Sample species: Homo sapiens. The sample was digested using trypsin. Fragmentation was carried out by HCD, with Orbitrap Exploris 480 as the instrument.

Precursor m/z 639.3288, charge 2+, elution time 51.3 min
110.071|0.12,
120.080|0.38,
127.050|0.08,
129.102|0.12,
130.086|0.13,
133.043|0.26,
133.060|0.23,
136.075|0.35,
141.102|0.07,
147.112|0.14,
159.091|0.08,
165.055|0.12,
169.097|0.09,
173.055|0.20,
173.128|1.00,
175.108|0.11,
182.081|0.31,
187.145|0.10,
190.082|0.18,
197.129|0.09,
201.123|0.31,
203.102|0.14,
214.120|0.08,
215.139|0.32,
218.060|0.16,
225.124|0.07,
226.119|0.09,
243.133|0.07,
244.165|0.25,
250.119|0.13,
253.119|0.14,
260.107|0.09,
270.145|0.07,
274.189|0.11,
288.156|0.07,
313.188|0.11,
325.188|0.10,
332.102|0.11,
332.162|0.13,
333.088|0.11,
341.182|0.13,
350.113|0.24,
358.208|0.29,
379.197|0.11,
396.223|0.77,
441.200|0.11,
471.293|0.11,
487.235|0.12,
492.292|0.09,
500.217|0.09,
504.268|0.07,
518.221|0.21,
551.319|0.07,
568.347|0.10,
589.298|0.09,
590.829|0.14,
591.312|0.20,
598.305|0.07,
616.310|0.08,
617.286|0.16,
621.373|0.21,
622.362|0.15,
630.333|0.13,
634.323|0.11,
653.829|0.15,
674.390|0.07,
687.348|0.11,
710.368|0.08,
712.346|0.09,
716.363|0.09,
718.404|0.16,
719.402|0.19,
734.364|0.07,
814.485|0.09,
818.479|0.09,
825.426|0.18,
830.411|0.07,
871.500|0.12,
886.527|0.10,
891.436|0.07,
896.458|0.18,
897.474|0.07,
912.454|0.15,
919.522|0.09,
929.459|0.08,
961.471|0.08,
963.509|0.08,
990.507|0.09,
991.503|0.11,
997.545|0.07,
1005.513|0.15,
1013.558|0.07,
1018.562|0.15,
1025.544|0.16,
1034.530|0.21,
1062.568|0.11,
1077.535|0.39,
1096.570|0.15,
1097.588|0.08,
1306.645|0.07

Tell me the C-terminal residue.
Residue: tyrosine (Y).

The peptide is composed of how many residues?
Number of residues: 11.

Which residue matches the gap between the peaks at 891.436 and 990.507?
The gap comes to 99.071. The residue that fits is valine (V), residue mass 99.068.

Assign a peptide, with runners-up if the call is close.
SLSVYHPQLAY, almost certain, 99%

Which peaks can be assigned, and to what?
110.071,immonium H
136.075,immonium Y
173.128,a2
182.081,y1
201.123,b2
253.119,y2
270.145,b3-H2O
288.156,b3
313.188,QLA internal
487.235,y8-NH3^2
504.268,b9-H2O^2
591.312,y5
630.333,precursor-H2O^2
687.348,b6
891.436,y7
912.454,b8
990.507,y8
991.503,y8 M+1
997.545,a9
1025.544,b9
1077.535,y9
1096.570,b10

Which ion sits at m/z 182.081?
m/z 182.081 = y1; the last residue (Y), charge 1+.